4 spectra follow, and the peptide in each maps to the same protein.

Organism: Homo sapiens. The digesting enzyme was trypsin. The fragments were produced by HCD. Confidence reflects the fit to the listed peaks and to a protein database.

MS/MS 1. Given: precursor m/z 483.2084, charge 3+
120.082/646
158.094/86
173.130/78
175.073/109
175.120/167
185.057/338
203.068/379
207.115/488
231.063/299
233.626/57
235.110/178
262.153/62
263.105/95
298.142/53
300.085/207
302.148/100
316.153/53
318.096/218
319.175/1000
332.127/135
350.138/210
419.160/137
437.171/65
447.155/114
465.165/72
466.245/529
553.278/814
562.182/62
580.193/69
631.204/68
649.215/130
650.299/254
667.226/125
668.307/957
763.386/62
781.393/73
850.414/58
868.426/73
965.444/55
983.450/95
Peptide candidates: {"DDSFDSLDSFGSR": 0.99}
Fragment assignments: {"175.12": "y1", "262.15": "y2", "319.18": "y3", "466.25": "y4", "233.63": "y4^2", "553.28": "y5", "668.31": "y6", "781.39": "y7", "868.43": "y8", "983.45": "y9", "231.06": "b2", "318.10": "b3", "465.17": "b4", "580.19": "b5", "667.23": "b6", "158.09": "y1-17", "302.15": "y3-17", "650.30": "y6-18", "763.39": "y7-18", "850.41": "y8-18", "965.44": "y9-18", "300.09": "b3-18", "447.16": "b4-18", "562.18": "b5-18", "649.22": "b6-18", "203.07": "a2", "437.17": "a4", "207.12": "internal-SF-28", "235.11": "internal-SF", "263.11": "internal-FD", "298.14": "internal-DSL-18", "316.15": "internal-DSL", "332.13": "internal-DSF-18", "350.14": "internal-DSF", "120.08": "imm(F)"}

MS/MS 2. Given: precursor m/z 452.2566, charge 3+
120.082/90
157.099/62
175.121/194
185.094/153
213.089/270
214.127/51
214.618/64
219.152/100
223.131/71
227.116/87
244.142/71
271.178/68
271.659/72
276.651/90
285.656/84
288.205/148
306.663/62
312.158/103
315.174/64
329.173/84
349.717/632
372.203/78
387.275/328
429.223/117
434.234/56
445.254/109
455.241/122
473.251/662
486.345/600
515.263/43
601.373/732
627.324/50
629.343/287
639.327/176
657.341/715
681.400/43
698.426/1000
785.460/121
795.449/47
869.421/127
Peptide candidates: {"SRQTPSPDVVLR": 0.99}
Fragment assignments: {"175.12": "y1", "288.21": "y2", "387.28": "y3", "486.35": "y4", "601.37": "y5", "698.43": "y6", "349.72": "y6^2", "785.46": "y7", "244.14": "b2", "372.20": "b3", "473.25": "b4", "285.66": "b5^2", "657.34": "b6", "329.17": "b6^2", "869.42": "b8", "271.18": "y2-17", "681.40": "y6-17", "227.12": "b2-17", "455.24": "b4-18", "276.65": "b5-18^2", "639.33": "b6-18", "445.25": "a4", "629.34": "a6", "157.10": "internal-PS-28", "185.09": "internal-PS", "213.09": "internal-PD", "312.16": "internal-PDV"}

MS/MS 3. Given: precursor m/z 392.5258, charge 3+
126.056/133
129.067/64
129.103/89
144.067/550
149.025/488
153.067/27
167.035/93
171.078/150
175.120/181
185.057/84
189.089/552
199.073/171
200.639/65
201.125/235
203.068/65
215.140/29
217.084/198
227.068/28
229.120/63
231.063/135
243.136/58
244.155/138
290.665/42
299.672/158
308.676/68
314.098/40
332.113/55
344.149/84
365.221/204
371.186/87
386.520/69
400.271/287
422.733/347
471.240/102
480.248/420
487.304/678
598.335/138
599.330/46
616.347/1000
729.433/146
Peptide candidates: {"DTDDIESPKR": 0.99}
Fragment assignments: {"175.12": "y1", "400.27": "y3", "200.64": "y3^2", "487.30": "y4", "244.16": "y4^2", "616.35": "y5", "308.68": "y5^2", "729.43": "y6", "365.22": "y6^2", "422.73": "y7^2", "480.25": "y8^2", "217.08": "b2", "332.11": "b3", "598.34": "y5-18", "299.67": "y5-18^2", "471.24": "y8-18^2", "199.07": "b2-18", "314.10": "b3-18", "189.09": "a2", "386.52": "p-18^3", "201.13": "internal-DI-28", "203.07": "internal-DD-28", "215.14": "internal-IE-28", "229.12": "internal-DI", "231.06": "internal-DD", "243.14": "internal-IE", "344.15": "internal-DDI"}

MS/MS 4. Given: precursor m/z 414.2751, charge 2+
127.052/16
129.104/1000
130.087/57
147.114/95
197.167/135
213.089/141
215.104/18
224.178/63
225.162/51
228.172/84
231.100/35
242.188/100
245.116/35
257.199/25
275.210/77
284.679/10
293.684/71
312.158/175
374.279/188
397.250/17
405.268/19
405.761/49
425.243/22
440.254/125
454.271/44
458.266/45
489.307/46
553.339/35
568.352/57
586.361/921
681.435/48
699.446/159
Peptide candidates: {"KLPDVKK": 0.99}
Fragment assignments: {"147.11": "y1", "275.21": "y2", "374.28": "y3", "489.31": "y4", "586.36": "y5", "293.68": "y5^2", "699.45": "y6", "242.19": "b2", "454.27": "b4", "553.34": "b5", "681.44": "b6", "129.10": "y1-18", "130.09": "y1-17", "257.20": "y2-18", "568.35": "y5-18", "284.68": "y5-18^2", "224.18": "b2-18", "225.16": "b2-17", "405.27": "p-18^2", "405.76": "p-17^2", "213.09": "internal-PD", "215.10": "internal-DV", "228.17": "internal-VK", "312.16": "internal-PDV", "425.24": "internal-LPDV", "440.25": "internal-PDVK"}

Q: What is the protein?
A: LIM and calponin homology domains-containing protein 1 (LIMCH1, Q9UPQ0).

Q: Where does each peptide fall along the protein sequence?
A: DTDDIESPKR (163-172), DDSFDSLDSFGSR (199-211), SRQTPSPDVVLR (212-223), KLPDVKK (241-247).

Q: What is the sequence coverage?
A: The sequence coverage is 42 of 1083 residues, equal to 4%.